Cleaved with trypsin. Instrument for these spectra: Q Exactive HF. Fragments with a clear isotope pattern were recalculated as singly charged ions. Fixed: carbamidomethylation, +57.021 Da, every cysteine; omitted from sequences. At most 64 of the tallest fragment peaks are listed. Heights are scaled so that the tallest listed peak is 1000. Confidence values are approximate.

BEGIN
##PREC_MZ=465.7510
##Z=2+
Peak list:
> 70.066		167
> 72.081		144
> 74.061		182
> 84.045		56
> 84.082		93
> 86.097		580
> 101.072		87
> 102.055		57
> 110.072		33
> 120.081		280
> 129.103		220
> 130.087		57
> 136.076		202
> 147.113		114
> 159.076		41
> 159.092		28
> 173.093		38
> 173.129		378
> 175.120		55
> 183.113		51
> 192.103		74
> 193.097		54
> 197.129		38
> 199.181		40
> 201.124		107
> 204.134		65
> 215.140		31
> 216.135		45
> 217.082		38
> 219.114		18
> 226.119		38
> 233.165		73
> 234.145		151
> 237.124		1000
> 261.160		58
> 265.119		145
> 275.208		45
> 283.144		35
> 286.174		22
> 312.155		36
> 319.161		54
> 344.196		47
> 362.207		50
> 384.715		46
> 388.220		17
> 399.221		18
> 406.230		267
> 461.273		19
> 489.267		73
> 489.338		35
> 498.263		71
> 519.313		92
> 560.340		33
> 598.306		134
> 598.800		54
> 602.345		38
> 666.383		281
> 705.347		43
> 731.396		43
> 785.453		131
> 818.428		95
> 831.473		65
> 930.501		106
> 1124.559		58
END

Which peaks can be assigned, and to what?
a2 (237.12) | immonium L/I (86.10) | y6 (666.38) | immonium F (120.08) | y4 (406.23) | y1-H2O (129.10) | immonium Y (136.08) | a1 (74.06) | y2 (234.15) | b2 (265.12) | y1 (147.11) | precursor (930.50) | immonium K-NH3 (84.08) | y5 (519.31) | internal-FI-CO (233.17) | internal-FI (261.16) | y1-NH3 (130.09) | internal-FIT (362.21) | internal-FIT-H2O (344.20) | y2-H2O (216.14) | internal-AS (159.08) | internal-IT-H2O (197.13) | internal-TA (173.09) | internal-IT (215.14) | y4-H2O (388.22)

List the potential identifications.
TYFITASK - 99%